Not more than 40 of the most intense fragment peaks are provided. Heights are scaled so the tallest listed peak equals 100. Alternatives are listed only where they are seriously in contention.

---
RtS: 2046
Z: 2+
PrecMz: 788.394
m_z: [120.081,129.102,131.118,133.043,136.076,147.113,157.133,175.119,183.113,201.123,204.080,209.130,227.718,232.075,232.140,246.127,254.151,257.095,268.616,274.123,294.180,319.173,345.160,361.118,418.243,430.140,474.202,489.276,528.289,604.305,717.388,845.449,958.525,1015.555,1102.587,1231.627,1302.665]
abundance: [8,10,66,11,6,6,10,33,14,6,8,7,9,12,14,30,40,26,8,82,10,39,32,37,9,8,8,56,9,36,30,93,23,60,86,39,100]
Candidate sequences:
1. LC(+57.02)AESGIQLDAVSGR - 99%
Modifications: carbamidomethylation on C2; Elemental formula: C64H110N20O24S; Calculated monoisotopic mass: 1574.7723 Da; Intensity explained: 78%; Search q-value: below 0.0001; From protein: D-beta-D-heptose 7-phosphate kinase (MXAN_4710, Q1D3A1); Residues: 88-102; Observed mass: 1574.773 Da
Ions assigned: Imm-C(cam) at 133.043 | y1+ at 175.119 | internal C(+57.02)A-CO at 204.080 | internal C(+57.02)A at 232.075 | y2+ at 232.140 | a2+ at 246.127 | b2+ at 274.123 | y3+ at 319.173 | b3+ at 345.160 | internal C(+57.02)AE at 361.118 | y4+ at 418.243 | b4+ at 474.202 | y5+ at 489.276 | y6+ at 604.305 | y7+ at 717.388 | y8+ at 845.449 | y9+ at 958.525 | y10+ at 1015.555 | y11+ at 1102.587 | y12+ at 1231.627 | y13+ at 1302.665

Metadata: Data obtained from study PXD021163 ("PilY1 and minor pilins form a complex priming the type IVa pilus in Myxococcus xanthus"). This sample is of Myxococcus xanthus DK 1622 origin. Recorded for this sample: strain: DK1622 derivative. The proteins had been digested by trypsin. Instrument of acquisition: Q Exactive.